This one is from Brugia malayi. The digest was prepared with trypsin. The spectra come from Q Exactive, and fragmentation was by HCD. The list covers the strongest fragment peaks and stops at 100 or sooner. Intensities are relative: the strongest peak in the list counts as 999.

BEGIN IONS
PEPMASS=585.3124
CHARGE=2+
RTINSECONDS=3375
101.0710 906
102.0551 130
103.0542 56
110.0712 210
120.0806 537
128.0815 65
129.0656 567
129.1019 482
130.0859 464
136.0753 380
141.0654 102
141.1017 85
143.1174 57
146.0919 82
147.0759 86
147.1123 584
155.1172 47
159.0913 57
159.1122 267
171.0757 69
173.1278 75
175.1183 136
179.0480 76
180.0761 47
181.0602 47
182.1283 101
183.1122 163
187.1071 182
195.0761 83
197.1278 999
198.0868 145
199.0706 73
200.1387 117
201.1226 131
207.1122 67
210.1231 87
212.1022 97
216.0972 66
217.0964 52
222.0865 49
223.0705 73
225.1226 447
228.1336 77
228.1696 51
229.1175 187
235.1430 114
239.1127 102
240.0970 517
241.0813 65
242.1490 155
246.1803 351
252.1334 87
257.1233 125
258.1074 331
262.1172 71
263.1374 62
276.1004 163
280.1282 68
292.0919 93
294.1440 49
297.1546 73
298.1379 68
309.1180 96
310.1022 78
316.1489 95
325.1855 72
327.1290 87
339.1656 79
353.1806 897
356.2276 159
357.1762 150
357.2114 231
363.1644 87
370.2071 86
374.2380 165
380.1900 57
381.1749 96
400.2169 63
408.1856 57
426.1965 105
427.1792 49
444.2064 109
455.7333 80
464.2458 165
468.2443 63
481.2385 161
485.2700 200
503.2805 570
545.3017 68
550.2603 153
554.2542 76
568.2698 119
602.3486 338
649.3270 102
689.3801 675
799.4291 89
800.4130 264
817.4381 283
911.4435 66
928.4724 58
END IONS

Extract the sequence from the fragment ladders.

The neutral mass calculated from the precursor m/z 585.3124 and charge 2+ is 1168.610 Da.

The y-ion series, read from the C-terminus, with a start of 19.018 (water plus a proton):
y1 147.1123: +128.0945 = K
y2 246.1803: +99.0680 = V
y3 374.2380: +128.0577 = Q
y4 503.2805: +129.0425 = E
y5 602.3486: +99.0681 = V
y6 689.3801: +87.0315 = S
y7 817.4381: +128.0580 = Q
MH+ exceeds the last y ion by 352.18, corresponding to a gap of unknown composition

b-ion series, N-terminus onward, starting at 1.007 (a proton):
b? 225.1226: +224.1153 = a gap of unknown composition
b? 353.1806: +128.0580 = Q
b? 481.2385: +128.0579 = Q
b? 568.2698: +87.0313 = S

Combined: [224.1153 Da]QQSVEQVK. These steps give only the mass of each gap.

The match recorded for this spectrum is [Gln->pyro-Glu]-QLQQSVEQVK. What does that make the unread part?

- [Gln->pyro-Glu]-QL: calculated 224.116, observed 224.1153
Peptide mass: 1168.609 Da (calculated).

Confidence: near certain, 99%
Fragment ions: Imm-Q at 101.0710, Imm-E at 102.0551, y1-H2O at 129.1019, y1-NH3 at 130.0859, y1 at 147.1123, SV-CO internal at 159.1122, SV internal at 187.1071, a2 at 197.1278, QS-H2O internal at 198.0868, QV-CO internal at 200.1387, VE-CO internal at 201.1226, b2-H2O at 207.1122, QS internal at 216.0972, b2 at 225.1226, QV internal at 228.1336, y2-H2O at 228.1696, VE internal at 229.1175, EQ-H2O internal at 240.0970, LQ internal at 242.1490, y2 at 246.1803, QQ internal at 257.1233, EQ internal at 258.1074, SVE-H2O internal at 298.1379, SVE internal at 316.1489, a3 at 325.1855, VEQ-H2O internal at 339.1656, b3 at 353.1806, y3-H2O at 356.2276, VEQ internal at 357.1762, y3-NH3 at 357.2114, LQQ internal at 370.2071, y3 at 374.2380, y7-H2O^2 at 400.2169, QSVE internal at 444.2064, y8-H2O^2 at 464.2458, b4 at 481.2385, y4-H2O at 485.2700, y4 at 503.2805, b5-H2O at 550.2603, b5 at 568.2698, y5 at 602.3486, b6-H2O at 649.3270, y6 at 689.3801, y7-H2O at 799.4291, y7-NH3 at 800.4130, y7 at 817.4381, y8-NH3 at 928.4724